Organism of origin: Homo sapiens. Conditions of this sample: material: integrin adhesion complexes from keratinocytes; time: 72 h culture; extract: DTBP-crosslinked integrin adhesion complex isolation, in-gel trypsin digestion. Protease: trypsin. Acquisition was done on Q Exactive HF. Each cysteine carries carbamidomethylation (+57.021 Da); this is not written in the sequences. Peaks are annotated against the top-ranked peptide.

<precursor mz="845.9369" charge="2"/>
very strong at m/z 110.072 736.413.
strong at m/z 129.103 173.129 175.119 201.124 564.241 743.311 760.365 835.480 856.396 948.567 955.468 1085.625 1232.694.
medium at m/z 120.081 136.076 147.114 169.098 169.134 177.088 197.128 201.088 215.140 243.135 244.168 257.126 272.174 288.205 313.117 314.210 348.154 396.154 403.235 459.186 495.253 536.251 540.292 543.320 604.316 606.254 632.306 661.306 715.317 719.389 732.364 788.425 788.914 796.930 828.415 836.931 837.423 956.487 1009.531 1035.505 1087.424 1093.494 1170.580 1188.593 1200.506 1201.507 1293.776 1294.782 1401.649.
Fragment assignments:
175.12 y1
403.24 y3
540.29 y4
736.41 y6
835.48 y7
948.57 y8
1085.63 y9
543.32 y9^2
1232.69 y10
788.43 y13^2
459.19 b4
606.25 b5
743.31 b6
856.40 b7
955.47 b8
719.39 y6-17
313.12 b3-18
715.32 a6
836.93 prec-18^2
837.42 prec-17^2
169.13 int(VP-28)
197.13 int(VP)
257.13 int(QQ)
110.07 imm H
120.08 imm F
Likeliest peptide: DSQQFHLVPVHLDR (confident)
Mods: none
Molecular formula: C75H115N23O22
Mass error: +0.3 ppm
Explained intensity: 56%
Cleavages seen: 9 of 13
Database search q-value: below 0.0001
Protein match: Ribonuclease 7 (RNASE7, Q9H1E1)
Residues: 141-154
Precursor neutral mass: 1689.859 Da
Order not shown by the fragments: S2-Q4, P9-V10, L12-D13